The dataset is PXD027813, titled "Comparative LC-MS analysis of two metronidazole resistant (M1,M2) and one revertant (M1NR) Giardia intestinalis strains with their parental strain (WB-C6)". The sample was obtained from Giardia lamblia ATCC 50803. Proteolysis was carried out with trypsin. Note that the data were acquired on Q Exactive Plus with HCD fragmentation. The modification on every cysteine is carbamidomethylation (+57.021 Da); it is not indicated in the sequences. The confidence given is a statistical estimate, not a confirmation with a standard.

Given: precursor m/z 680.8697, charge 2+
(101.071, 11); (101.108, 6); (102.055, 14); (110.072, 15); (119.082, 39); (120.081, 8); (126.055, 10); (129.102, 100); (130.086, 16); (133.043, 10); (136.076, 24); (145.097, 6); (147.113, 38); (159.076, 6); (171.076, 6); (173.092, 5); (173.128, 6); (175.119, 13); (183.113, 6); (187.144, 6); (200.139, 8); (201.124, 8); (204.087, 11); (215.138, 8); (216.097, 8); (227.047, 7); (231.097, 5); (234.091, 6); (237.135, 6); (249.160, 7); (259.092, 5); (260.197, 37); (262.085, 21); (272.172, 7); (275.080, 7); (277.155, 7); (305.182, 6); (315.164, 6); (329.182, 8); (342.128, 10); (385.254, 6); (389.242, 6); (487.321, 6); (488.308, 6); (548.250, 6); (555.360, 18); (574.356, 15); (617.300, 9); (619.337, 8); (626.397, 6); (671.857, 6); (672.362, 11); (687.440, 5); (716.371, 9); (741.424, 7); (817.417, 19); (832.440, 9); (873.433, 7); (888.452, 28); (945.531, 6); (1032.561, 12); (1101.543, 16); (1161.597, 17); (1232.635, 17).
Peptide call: KAESINTEVELK
How sure: secure
PTMs: none; Formula: C58H101N15O22; Share of listed intensity explained: 45%; Backbone bonds with an ion: 9 of 11; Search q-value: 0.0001; Protein match: Qa-SNARE 1 (GL50803_007309, E2RTQ4); Position in protein: 69-80; Measured neutral mass: 1359.725 Da
Fragment matches: y1 147.113; y2 260.197; y3 389.242; y4 488.308; y7 832.440; y8 945.531; y9 1032.561; y10 1161.597; y11 1232.635; b2 200.139; b3 329.182; b8 873.433; b10 1101.543; y1-18 129.102; y1-17 130.086; b2-17 183.113; a1 101.108; precursor-18(2+) 671.857; precursor-17(2+) 672.362; int. SIN 315.164; E immonium 102.055